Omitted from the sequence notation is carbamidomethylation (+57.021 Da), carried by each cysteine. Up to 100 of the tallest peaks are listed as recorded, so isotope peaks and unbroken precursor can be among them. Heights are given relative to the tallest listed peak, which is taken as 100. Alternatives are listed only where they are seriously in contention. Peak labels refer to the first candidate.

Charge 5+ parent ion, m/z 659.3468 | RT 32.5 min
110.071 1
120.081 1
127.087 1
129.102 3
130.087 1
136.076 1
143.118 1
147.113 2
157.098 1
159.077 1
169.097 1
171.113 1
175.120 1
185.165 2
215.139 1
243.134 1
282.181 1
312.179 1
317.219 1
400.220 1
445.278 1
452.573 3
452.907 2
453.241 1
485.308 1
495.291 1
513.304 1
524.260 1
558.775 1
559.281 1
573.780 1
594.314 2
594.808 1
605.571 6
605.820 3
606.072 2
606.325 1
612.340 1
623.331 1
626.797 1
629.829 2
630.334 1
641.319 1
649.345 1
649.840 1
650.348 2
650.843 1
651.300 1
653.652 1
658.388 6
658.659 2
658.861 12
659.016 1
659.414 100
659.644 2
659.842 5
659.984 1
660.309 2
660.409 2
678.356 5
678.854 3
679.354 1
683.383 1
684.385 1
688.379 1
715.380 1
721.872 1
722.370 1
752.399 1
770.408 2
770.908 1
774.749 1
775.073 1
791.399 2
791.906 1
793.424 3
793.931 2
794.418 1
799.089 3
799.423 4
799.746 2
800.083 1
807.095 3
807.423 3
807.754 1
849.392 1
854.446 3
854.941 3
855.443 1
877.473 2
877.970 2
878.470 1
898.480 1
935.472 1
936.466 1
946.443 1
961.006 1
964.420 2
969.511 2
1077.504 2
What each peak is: 175.120: y1 +R; 594.314: y12²⁺; 629.829: y13²⁺ +A; 678.356: y14²⁺ +P; 452.573: y14³⁺; 721.872: y15²⁺ +S; 854.446: y18²⁺ +PAP; 799.089: y25³⁺; 159.077: b2 +AS; 612.340: b6; 683.383: b7 +A; 770.408: b8 +S; 898.480: b9 +Q; 715.380: b14²⁺; 793.424: b16²⁺ +GV; 877.473: b18²⁺ +PA; 969.511: b20²⁺ +PS; 752.399: b8-H2O; 961.006: b20-NH3²⁺; 110.071: Imm-H; 452.907: y14³⁺ iso1; 453.241: y14³⁺ iso2; 630.334: y13²⁺ iso1; 678.854: y14²⁺ iso1; 679.354: y14²⁺ iso2; 684.385: b7 iso1; 722.370: y15²⁺ iso1; 793.931: b16²⁺ iso1; 799.423: y25³⁺ iso1; 854.941: y18²⁺ iso1; 855.443: y18²⁺ iso2; 877.970: b18²⁺ iso1; 878.470: b18²⁺ iso2
First choice: ASRPLSASQPSLPHGVPAPSPAASARPASSSTPR
Assignment confidence: probable
Alternative assignments: none
Modified residues: none
Molecular formula: C140H230N46O46
Calculated mass: 3291.7072 Da
Intensity explained: 22%
Cleavages seen: 13 of 33
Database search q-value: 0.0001
Order not fixed by the main ion series: A1-S2, R3-S6, P10-H14, G15-V16, P17-A18, A23-P33

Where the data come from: The study's record names Homo sapiens and Mus musculus. Experimental condition: strain: C57BL/6; material: cerebellum; genotype: wild type; extract: whole tissue lysate (8 M urea); method: Orbitrap Exploris 480. Proteolysis was carried out with trypsin. Peptide fragmentation: HCD.